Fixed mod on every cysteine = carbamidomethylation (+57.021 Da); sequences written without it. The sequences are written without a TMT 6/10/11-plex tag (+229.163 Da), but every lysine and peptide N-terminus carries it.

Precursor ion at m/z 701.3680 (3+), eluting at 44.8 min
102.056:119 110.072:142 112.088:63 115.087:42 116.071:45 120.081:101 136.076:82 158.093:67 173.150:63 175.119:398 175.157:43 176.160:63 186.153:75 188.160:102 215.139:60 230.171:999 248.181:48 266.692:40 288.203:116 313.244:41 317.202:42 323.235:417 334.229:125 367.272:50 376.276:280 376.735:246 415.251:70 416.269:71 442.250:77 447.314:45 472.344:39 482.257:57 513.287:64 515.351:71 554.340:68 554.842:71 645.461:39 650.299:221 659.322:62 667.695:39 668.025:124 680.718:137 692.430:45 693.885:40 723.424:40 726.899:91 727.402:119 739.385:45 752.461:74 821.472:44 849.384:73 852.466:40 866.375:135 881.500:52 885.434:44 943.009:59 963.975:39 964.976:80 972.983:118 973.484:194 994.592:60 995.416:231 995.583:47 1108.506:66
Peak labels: intact tag 230.171, y1 175.119, y4^2 376.735, b6 995.416, b3 650.299, b5 866.375, imm(E) 102.056, y10^2 M+1 727.402, y10^2 726.899, imm(Y) 136.076, y4 752.461, y2-NH3 515.351, y7^2 M+1 554.842, y7^2 554.340, y1-NH3 158.093, b7 1108.506, imm(R-NH3) 112.088, y6 994.592, y5 881.500, b1 317.202, y2^2 266.692
Rank 1: SW[+31.9898]DSEEILEGYKR (0.90)
Mass error: +4.2 ppm
Matched intensity: 48%
Species: Mus musculus

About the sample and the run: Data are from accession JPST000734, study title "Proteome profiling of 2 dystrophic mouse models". In terms of species, the sample is from Mus musculus. Sample conditions: strain: C57BL/6 background; material: tibialis anterior muscle; health: mixed: healthy and Duchenne muscular dystrophy models; time: 16 weeks of age; multiplexed genotypes: wild type, mdx, mdx52 (3 mice each); fraction: IEF fraction 45. The proteins were cleaved with trypsin. Run on Q Exactive, fragmented with HCD.